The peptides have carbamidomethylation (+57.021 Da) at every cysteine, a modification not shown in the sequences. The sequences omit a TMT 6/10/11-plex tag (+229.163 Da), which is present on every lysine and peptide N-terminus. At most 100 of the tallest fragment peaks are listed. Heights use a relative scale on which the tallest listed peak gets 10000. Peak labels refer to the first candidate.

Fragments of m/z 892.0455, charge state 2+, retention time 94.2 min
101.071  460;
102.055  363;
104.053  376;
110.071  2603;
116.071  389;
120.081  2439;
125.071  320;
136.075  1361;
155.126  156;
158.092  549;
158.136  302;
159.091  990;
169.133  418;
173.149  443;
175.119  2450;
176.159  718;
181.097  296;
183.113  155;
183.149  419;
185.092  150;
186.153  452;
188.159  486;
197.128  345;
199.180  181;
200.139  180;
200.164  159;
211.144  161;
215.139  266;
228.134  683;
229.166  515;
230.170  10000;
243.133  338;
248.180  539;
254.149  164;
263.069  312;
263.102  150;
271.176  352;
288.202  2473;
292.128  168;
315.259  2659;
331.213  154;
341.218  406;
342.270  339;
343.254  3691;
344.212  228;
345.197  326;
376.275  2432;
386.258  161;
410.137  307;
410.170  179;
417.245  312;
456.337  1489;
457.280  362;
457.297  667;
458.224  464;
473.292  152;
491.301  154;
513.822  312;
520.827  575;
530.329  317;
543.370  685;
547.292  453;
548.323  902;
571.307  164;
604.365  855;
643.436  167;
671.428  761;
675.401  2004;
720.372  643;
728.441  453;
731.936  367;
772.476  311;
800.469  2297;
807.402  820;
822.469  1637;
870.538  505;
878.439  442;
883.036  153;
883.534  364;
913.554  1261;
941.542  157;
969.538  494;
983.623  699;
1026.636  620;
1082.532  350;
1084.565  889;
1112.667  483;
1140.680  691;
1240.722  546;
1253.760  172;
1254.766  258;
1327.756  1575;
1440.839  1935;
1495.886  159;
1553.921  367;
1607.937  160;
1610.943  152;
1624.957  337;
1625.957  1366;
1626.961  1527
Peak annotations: {"y_1 +R": 175.12, "y_2 +L": 288.20, "y_3 +E": 417.25, "y_4 +I": 530.33, "y_7 +LNL": 870.54, "y_8 +I": 983.62, "y_9 +E": 1112.67, "y_10 +Q": 1240.72, "y_11 +S": 1327.76, "y_12 +I": 1440.84, "b_1 +I": 343.25, "b_2 +I": 456.34, "b_3 +S": 543.37, "b_4 +Q": 671.43, "b_5 +E": 800.47, "b_6 +I": 913.55, "b_7 +L": 1026.64, "b_8 +N": 1140.68, "b_9 +L": 1253.76, "b_11 +IE": 1495.89, "y_1-NH3": 158.09, "y_2-NH3": 271.18, "y_9-NH3 2+": 548.32, "a_1": 315.26, "a_4": 643.44, "a_5": 772.48, "prec-H2O 2+": 883.04, "prec-NH3 2+": 883.53, "internal ILN": 341.22, "internal ISQE": 458.22, "imm(Q)": 101.07, "imm(E)": 102.06, "intact tag": 230.17, "b_9 isotope": 1254.77}
Sequence: IISQEILNLIELR - 0.99
Modifications: only the fixed ones | Formula: C78[13C]4H144N19[15N]O23 | Calculated mass: 1782.0818 Da | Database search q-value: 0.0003 | Protein's organism: Mus musculus

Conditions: The biological material was derived from Mus musculus. The study examines how protein isoform usage in the mouse heart changes with age and with isoproterenol-induced pathological hypertrophy, compared with the fetal gene program. Adult and aged mice of both sexes received saline or isoproterenol by osmotic pump for 7 or 14 days. Left ventricle proteomes were multiplexed with TMT 10-plex. Recorded for this sample: strain: C57BL/6J; material: heart left ventricle. The protein sample was treated with trypsin for digestion. Instrument: Q Exactive; fragmentation: HCD.